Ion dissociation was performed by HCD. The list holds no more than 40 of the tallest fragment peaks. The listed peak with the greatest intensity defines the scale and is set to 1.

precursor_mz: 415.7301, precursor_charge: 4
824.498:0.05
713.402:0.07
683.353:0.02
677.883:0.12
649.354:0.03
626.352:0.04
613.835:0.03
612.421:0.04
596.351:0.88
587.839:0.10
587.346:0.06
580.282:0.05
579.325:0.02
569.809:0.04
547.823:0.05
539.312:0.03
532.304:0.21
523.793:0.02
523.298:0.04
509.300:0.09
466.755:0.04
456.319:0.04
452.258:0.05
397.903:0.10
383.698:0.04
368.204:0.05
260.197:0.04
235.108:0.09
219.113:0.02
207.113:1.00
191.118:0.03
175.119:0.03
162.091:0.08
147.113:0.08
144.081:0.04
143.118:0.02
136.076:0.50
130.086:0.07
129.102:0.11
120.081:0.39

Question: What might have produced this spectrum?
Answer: SFAYPNRPDRPVLK, probability 99%

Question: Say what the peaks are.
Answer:
a(2) 207.113
y(10)^2 596.351
imm. Y 136.076
imm. F 120.081
y(11)^2 677.883
y(1)-H2O 129.102
y(10)^3 397.903
y(10)-NH3^2 587.839
b(2) 235.108
y(1) 147.113
y(1)-NH3 130.086
y(12)^2 713.402
y(10)-H2O^2 587.346
y(7) 824.498
y(9)^2 547.823
y(11)^3 452.258
internal-PNRPD 580.282
internal-PNR 368.204
y(5) 612.421
y(2) 260.197
y(4) 456.319
internal-FA-CO 191.118
y(9)-NH3^2 539.312
internal-FA 219.113

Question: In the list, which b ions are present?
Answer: b2.

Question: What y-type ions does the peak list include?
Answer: y1, y2, y4, y5, y7, y9, y10, y11 and y12.

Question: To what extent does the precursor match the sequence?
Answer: The error is +1.2 ppm, given a calculated m/z of 415.7296.